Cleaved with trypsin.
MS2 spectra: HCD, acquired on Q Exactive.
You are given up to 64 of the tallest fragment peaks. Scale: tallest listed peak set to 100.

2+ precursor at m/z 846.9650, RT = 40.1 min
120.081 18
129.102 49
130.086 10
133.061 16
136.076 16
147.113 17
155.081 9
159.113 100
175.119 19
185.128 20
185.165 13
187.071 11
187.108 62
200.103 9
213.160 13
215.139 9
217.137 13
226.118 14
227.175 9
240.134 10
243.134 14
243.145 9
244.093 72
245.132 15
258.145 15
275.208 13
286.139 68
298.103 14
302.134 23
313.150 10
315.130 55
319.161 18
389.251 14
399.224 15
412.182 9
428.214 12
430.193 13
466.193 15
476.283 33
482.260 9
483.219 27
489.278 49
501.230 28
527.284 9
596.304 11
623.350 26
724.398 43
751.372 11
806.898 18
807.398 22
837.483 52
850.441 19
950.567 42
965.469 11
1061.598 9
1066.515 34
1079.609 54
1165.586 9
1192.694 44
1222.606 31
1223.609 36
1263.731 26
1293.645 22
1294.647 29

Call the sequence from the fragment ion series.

Precursor m/z 846.9650 at 2+ works out to 1691.915 Da neutral mass.

y fragments, read from the C-terminus, starting with one water and one proton (19.018):
y1 147.113: +128.095 = K
y2 275.208: +128.095 = K
y3 389.251: +114.043 = N
y4 476.283: +87.032 = S
y5 623.350: +147.067 = F
y6 724.398: +101.048 = T
y7 837.483: +113.085 = L/I
y8 950.567: +113.084 = L/I
y9 1079.609: +129.042 = E
y10 1192.694: +113.085 = L/I
y11 1263.731: +71.037 = A
Mass difference, last y ion to MH+: 429.19 = a gap (residues unknown)

b ions: N-terminus first, starting mass one proton (1.007):
b2 187.108: +186.101 = maybe S + V; order not shown
b3 302.134: +115.026 = D
b4 430.193: +128.059 = Q
b5 501.230: +71.037 = A

Reading, N- to C-terminus: <186.101>DQALELLTFSNKK (unresolved stretches are given as masses). L stands for leucine or isoleucine, which have the same mass.

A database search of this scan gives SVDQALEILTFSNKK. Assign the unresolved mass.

186.101 Da is SV, whose residues add up to 186.100.
The whole peptide comes to 1691.909 Da, against 1691.915 measured.

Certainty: very strong
Peak identities:
m/z 159.113: a2
m/z 244.093: DQ internal
m/z 187.108: b2
m/z 315.130: DQA internal
m/z 1079.609: y9
m/z 837.483: y7
m/z 129.102: y1-18
m/z 1192.694: y10
m/z 724.398: y6
m/z 950.567: y8
m/z 476.283: y4
m/z 501.230: b5
m/z 483.219: b5-18
m/z 1263.731: y11
m/z 623.350: y5
m/z 302.134: b3
m/z 185.128: AL internal
m/z 120.081: imm. F
m/z 147.113: y1
m/z 243.134: LE internal
m/z 389.251: y3
m/z 275.208: y2
m/z 430.193: b4
m/z 428.214: DQAL internal
m/z 596.304: b6-18
m/z 130.086: y1-17
m/z 200.103: QA internal
m/z 412.182: b4-18
m/z 227.175: IL internal
m/z 243.145: NK internal
m/z 215.139: LT internal
m/z 1061.598: y9-18